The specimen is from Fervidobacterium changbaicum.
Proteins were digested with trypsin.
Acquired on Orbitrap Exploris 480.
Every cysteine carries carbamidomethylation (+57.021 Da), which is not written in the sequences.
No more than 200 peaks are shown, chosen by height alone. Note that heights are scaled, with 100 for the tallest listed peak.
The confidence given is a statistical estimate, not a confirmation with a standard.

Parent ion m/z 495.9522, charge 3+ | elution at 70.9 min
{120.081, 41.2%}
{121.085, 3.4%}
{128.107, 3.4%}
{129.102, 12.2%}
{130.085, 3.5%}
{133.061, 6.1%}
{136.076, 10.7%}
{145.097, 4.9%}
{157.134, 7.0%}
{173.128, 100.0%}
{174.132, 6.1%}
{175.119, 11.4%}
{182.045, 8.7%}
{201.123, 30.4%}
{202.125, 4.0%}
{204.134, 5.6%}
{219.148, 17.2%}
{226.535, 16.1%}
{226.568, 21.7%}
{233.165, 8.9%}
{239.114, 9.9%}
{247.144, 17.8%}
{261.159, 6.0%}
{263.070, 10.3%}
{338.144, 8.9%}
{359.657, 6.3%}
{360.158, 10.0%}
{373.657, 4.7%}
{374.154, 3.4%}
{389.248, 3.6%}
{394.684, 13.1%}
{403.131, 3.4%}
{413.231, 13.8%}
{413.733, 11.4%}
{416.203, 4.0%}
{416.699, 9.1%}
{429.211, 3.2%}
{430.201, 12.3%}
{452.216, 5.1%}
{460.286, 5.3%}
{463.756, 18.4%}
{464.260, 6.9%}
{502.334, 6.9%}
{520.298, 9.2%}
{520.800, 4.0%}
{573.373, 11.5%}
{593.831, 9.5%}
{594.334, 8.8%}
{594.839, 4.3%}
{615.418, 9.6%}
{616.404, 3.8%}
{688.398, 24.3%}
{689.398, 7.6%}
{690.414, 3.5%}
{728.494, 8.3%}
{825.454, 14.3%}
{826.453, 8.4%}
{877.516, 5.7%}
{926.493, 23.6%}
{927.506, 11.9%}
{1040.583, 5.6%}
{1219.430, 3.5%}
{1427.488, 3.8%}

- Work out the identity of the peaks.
  - y1 +R, 175.12
- y3 +TI, 389.25
- y4 +A, 460.29
- y5 +I, 573.37
- y6 +D, 688.40
- y7 +H, 825.45
- y7++, 413.23
- y8 +T, 926.49
- y8++, 463.76
- y9++ +I, 520.30
- y10++ +F, 593.83
- b2 +SI, 201.12
- a2, 173.13
- int VF-CO, 219.15
- int FI-CO, 233.17
- int TH, 239.11
- int VF, 247.14
- int FI, 261.16
- immonium F, 120.08
- immonium F M+1, 121.09
- a2 M+1, 174.13
- b2 M+1, 202.13
- y7++ M+1, 413.73
- y8++ M+1, 464.26
- y9++ M+1, 520.80
- y10++ M+1, 594.33
- y10++ M+2, 594.84
- y6 M+1, 689.40
- y7 M+1, 826.45

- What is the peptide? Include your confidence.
  SIVFITHDIATIR (confident)

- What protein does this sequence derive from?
  ABC transporter ATP-binding protein (CBS1_00745, A0ABX5QPR7), residues 211 to 223.

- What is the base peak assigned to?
  At m/z 173.128: a2, corresponding to the first 2 residues (SI), charge 1+, minus CO.

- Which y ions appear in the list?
  y1, y3, y4, y5, y6, y7, y8, y9 and y10.